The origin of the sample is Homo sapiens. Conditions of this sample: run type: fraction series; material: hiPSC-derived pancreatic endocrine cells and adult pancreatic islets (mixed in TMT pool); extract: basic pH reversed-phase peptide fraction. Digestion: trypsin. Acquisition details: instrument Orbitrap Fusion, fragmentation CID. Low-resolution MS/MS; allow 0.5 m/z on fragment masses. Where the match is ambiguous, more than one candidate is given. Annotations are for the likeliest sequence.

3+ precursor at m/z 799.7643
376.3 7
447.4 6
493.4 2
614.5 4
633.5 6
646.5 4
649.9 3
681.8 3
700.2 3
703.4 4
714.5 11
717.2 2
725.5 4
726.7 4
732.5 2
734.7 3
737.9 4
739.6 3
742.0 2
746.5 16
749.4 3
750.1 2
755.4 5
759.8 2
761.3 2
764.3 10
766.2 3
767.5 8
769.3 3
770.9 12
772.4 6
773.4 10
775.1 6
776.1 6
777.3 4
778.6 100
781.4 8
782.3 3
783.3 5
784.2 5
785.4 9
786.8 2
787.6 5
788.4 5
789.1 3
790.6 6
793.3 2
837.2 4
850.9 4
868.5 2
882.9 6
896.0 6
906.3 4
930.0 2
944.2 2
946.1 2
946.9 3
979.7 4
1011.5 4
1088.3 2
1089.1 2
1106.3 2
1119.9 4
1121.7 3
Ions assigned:
y1 +K(+229.16)	376.3
y2 +A	447.4
y3 +W	633.5
b9++	746.5
Possible identities: {"(+229.16)-M(+15.99)EK(+229.16)GEIEAELC(+57.02)WAK(+229.16)": "99%"}
Mods: a TMT 6/10/11-plex tag on the N-terminus, oxidation on M1, a TMT 6/10/11-plex tag on K3, carbamidomethylation on C11 and a TMT 6/10/11-plex tag on K14 | Chemical formula: C97[13C]12H176N21[15N]3O31S2 | Calculated monoisotopic mass: 2396.2688 Da | Intensity explained: 9% | Protein: Thyroid receptor-interacting protein 11 (TRIP11, Q15643) | Precursor neutral mass: 2396.271 Da